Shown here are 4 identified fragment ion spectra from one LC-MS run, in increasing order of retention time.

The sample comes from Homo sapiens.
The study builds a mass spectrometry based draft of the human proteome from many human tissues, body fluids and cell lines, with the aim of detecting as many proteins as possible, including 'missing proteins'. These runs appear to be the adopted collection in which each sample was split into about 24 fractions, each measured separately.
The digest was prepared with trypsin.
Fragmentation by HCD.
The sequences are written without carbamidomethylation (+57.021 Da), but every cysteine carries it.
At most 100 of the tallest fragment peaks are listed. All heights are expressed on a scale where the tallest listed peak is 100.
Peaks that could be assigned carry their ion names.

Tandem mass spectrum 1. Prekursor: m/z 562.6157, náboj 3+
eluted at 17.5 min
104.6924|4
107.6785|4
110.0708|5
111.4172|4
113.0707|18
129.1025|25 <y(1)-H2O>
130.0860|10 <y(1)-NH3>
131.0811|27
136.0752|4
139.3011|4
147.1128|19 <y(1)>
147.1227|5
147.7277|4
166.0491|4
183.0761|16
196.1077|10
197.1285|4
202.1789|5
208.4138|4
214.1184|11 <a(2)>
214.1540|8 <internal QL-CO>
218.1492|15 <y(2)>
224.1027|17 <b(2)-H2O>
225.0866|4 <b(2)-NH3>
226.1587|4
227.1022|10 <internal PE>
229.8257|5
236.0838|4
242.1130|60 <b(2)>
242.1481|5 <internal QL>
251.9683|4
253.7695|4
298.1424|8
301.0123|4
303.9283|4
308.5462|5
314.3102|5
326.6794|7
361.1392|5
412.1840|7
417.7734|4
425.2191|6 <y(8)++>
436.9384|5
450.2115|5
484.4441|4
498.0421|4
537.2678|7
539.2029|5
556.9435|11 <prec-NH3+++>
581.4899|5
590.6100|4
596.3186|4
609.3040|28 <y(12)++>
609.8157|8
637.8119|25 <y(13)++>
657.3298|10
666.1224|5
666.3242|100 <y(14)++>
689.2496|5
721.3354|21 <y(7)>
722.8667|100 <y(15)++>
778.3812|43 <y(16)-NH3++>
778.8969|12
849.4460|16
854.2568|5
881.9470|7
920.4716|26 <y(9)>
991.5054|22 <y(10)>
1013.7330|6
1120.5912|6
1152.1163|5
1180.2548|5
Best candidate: (ac)-AQLGGPEAAKSDETAAK (99%)

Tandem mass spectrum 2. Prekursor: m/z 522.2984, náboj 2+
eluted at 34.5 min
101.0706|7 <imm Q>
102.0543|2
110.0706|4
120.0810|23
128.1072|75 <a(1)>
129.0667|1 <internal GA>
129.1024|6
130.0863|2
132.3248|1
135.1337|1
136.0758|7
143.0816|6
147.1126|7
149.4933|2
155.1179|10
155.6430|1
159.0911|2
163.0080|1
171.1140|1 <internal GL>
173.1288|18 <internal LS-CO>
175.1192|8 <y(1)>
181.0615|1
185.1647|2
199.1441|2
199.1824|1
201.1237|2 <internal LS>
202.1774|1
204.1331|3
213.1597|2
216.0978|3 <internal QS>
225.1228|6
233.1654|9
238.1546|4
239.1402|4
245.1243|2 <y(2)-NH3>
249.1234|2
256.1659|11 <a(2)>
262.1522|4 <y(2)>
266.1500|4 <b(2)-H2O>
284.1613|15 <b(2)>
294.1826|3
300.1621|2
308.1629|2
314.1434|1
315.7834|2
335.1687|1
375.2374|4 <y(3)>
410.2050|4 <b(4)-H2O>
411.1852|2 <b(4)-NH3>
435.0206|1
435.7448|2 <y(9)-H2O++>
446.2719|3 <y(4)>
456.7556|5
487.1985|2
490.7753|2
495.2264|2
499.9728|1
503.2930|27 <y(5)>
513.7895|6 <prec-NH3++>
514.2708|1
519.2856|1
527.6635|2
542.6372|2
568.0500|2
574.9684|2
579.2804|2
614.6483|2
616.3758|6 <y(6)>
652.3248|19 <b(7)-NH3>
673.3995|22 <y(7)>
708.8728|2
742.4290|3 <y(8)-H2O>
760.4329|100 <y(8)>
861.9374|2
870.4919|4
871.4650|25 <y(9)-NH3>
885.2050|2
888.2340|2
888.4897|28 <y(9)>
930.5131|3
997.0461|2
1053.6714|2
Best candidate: (ac)-IQSGLGALSR (99%)

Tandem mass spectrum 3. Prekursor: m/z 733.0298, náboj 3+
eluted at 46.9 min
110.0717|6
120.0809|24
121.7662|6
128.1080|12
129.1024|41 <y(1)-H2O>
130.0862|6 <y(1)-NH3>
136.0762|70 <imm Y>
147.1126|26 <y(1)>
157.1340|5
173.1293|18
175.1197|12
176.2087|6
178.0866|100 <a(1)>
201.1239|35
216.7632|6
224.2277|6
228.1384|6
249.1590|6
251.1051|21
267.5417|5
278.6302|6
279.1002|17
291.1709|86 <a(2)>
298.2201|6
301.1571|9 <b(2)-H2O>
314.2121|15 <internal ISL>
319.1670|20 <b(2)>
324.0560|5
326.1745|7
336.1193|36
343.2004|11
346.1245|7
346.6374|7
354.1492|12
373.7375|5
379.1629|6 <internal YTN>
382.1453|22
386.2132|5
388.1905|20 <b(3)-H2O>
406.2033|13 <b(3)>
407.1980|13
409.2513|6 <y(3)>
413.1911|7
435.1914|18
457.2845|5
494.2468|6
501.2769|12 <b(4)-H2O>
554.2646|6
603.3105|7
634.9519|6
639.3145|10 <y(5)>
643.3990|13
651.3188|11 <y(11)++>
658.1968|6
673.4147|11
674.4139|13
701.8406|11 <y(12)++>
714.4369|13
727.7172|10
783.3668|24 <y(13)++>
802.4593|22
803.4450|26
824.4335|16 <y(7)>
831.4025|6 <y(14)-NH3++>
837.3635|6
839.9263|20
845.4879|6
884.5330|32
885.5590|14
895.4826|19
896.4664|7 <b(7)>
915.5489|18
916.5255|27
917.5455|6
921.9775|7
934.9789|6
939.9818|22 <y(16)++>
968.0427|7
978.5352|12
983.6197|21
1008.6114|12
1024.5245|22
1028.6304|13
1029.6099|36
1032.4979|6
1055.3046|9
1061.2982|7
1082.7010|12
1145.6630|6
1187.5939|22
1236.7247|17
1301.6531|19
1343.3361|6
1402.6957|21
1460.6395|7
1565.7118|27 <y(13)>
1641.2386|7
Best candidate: (ac)-YISLIYTNYEAGKDDYVK (90%)

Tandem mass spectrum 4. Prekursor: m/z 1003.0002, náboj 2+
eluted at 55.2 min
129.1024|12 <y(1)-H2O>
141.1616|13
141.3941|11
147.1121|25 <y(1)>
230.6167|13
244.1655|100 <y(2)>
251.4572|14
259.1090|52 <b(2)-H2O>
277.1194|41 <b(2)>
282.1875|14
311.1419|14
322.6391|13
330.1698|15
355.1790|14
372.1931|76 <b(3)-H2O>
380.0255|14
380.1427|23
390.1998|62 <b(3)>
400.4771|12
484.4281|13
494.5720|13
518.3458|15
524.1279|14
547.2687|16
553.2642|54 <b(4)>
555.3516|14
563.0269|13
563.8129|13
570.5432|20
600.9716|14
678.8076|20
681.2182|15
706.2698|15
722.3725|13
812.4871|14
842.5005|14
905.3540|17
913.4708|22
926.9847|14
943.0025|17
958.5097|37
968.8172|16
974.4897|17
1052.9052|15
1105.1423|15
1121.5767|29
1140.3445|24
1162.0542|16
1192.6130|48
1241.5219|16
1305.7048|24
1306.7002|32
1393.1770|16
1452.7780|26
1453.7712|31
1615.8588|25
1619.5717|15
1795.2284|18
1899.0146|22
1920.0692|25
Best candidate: (ac)-FSLYFLAYEDKNDIPK (90%)